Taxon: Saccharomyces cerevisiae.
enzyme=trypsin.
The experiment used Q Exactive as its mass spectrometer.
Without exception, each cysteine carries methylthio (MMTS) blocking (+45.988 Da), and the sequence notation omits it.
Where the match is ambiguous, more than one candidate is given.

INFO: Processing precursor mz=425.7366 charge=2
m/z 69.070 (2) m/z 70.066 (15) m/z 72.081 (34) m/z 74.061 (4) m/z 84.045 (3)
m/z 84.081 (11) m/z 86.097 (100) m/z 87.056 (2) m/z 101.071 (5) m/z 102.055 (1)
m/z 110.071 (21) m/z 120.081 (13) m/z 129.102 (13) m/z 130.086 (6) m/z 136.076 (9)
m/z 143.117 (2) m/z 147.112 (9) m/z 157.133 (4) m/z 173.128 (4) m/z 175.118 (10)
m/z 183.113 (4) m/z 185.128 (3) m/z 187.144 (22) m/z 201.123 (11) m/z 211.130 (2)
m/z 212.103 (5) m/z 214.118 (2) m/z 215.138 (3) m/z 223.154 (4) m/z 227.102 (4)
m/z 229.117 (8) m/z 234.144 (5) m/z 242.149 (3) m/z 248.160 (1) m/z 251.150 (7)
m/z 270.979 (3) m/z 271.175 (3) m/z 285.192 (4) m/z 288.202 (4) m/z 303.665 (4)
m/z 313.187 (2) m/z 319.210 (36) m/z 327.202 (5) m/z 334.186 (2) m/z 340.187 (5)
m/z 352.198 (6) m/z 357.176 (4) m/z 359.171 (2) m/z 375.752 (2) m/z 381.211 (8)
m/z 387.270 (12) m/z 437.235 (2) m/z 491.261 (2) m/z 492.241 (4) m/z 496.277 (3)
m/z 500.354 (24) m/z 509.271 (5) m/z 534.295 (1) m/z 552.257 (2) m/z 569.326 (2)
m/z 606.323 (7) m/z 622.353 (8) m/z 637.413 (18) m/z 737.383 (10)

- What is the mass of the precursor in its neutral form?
  Multiplying (m/z − 1.00728) by 2 gives a neutral mass of 849.459 Da.

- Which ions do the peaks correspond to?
  y1 147.112; y2 234.144; y3 381.211; y4 509.271; y5 622.353; y6 737.383; b2 229.117; y1-H2O 129.102; y1-NH3 130.086; y4-H2O 491.261; y4-NH3 492.241; a2 201.123; DIQ internal 357.176; imm(Q-NH3) 84.045; imm(K-NH3) 84.081; imm(L/I) 86.097; imm(Q) 101.071; imm(F) 120.081

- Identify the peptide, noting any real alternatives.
  LDIQFSK, 0.99

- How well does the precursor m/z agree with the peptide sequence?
  Since the calculated m/z is 425.7371, the error works out to -1.1 ppm.

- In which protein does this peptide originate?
  Protein SSH4 (SSH4, P32343), residues 204 to 210.

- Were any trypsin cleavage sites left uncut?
  No missed cleavages.